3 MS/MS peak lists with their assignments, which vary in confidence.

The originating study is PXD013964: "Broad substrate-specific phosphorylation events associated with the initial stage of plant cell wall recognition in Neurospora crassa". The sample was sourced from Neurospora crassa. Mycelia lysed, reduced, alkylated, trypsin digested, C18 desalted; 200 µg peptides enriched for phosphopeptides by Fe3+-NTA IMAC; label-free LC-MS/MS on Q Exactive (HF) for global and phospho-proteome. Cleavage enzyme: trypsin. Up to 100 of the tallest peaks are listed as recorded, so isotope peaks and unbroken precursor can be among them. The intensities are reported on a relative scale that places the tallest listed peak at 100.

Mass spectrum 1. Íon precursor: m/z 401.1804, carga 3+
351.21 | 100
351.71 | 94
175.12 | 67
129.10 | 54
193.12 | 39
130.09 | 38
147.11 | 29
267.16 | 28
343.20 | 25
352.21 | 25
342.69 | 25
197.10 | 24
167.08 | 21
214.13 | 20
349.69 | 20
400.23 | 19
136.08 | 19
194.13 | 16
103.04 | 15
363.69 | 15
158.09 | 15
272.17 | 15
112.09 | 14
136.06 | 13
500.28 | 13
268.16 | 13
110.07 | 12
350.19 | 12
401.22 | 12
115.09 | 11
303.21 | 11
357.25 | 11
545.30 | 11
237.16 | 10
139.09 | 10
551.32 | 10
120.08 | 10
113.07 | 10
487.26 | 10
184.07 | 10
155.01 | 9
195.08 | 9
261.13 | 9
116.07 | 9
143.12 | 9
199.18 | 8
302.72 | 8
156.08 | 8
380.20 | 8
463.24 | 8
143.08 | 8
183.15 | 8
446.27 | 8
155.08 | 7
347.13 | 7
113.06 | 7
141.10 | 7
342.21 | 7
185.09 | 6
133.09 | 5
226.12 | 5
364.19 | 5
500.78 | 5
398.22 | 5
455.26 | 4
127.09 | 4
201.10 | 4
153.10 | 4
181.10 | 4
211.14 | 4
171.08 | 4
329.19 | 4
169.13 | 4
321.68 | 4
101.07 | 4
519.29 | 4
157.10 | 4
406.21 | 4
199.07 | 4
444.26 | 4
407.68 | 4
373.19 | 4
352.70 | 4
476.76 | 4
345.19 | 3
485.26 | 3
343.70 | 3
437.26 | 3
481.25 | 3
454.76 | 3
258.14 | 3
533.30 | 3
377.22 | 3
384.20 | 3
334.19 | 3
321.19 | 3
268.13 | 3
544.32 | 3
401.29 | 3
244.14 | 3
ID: S[+79.9663]M[+15.9949]TTPDGIKR 55%; else SM[+15.9949]TT[+79.9663]PDGIKR 20%; else SM[+15.9949]T[+79.9663]TPDGIKR 15%
Protein's organism: Neurospora crassa
Precursor neutral mass: 1200.519 Da
Labelled peaks under the best match: [(112.09, "imm(R-NH3)"), (158.09, "y1-NH3"), (175.12, "y1"), (237.16, "y4++"), (303.21, "y2"), (334.19, "y6-H2O++"), (343.20, "y6++"), (444.26, "y8++")]

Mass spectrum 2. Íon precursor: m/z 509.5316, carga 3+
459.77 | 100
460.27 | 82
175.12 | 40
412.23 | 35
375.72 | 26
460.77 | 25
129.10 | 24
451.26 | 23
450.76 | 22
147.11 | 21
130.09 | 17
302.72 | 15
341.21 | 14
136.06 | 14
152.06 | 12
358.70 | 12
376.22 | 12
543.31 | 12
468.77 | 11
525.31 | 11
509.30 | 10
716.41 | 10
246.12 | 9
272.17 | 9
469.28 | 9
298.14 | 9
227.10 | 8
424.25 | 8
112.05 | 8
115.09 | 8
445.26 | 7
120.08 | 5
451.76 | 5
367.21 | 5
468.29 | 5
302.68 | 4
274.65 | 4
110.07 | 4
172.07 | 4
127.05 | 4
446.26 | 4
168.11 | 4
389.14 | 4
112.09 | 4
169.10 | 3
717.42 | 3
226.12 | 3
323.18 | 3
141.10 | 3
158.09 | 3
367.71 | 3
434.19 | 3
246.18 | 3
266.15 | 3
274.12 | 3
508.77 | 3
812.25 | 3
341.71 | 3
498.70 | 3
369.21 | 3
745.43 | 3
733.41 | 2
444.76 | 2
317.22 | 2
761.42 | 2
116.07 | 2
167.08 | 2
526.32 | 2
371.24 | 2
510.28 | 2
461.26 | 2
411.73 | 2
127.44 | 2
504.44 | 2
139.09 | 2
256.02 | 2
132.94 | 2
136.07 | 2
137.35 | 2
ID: GS[+79.9663]FDKSS[+79.9663]DPEAVK 55%; else GS[+79.9663]FDKS[+79.9663]SDPEAVK 30%; else GSFDKS[+79.9663]S[+79.9663]DPEAVK 5%
Protein's organism: Neurospora crassa
Precursor neutral mass: 1525.573 Da
Labelled peaks under the best match: [(120.08, "imm(F)"), (127.05, "b2-H3PO4"), (129.10, "y1-H2O"), (130.09, "y1-NH3"), (147.11, "y1"), (246.18, "y2"), (272.17, "y5++"), (274.12, "b3-H3PO4"), (317.22, "y3"), (389.14, "b4-H3PO4"), (446.26, "y4"), (525.31, "y5-H2O"), (526.32, "y5-H2O isotope"), (543.31, "y5")]

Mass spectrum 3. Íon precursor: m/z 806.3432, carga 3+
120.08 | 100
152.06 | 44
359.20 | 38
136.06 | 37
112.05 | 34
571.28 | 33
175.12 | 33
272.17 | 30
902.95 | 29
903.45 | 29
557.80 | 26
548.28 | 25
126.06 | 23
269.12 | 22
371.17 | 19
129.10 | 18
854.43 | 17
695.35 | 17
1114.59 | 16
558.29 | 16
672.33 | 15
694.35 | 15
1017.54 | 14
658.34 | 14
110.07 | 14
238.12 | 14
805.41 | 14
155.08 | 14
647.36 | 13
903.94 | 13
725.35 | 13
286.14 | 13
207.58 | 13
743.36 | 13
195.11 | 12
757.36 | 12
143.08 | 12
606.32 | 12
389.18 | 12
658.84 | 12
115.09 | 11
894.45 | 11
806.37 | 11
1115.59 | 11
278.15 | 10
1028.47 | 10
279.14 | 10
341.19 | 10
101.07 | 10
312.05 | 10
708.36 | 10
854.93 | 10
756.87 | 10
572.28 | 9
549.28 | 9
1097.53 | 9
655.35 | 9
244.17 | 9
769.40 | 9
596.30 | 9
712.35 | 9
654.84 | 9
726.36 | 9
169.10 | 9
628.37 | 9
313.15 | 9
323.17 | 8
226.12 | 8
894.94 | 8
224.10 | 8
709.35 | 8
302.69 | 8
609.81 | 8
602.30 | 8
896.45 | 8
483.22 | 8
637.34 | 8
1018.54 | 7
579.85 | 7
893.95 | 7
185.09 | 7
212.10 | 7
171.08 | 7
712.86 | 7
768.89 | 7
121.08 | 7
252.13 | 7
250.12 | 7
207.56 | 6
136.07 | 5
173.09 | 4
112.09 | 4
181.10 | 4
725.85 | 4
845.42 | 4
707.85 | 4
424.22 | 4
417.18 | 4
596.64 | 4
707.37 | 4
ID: [-17.0265]-QGTFPGNLSRT[+79.9663]PSS[+79.9663]TATPDSPR 20%; else [-17.0265]-QGTFPGNLSRT[+79.9663]PSST[+79.9663]ATPDSPR 10%; else [-17.0265]-QGTFPGNLSRT[+79.9663]PS[+79.9663]STATPDSPR 10%; else [-17.0265]-QGT[+79.9663]FPGNLSRTPSS[+79.9663]TATPDSPR 10%; else something unlisted 50%
Precursor neutral mass: 2416.008 Da
Labelled peaks under the best match: [(101.07, "imm(Q)"), (112.09, "imm(R-NH3)"), (120.08, "imm(F)"), (121.08, "imm(F) isotope"), (175.12, "y1"), (269.12, "int(PGN)"), (272.17, "y2"), (286.14, "y5++"), (359.20, "y3"), (389.18, "a4"), (417.18, "b4"), (571.28, "y5"), (572.28, "y5 isotope"), (672.33, "y6"), (725.35, "y7-H2O"), (726.36, "y7-H2O isotope"), (743.36, "y7"), (1097.53, "y11-H3PO4")]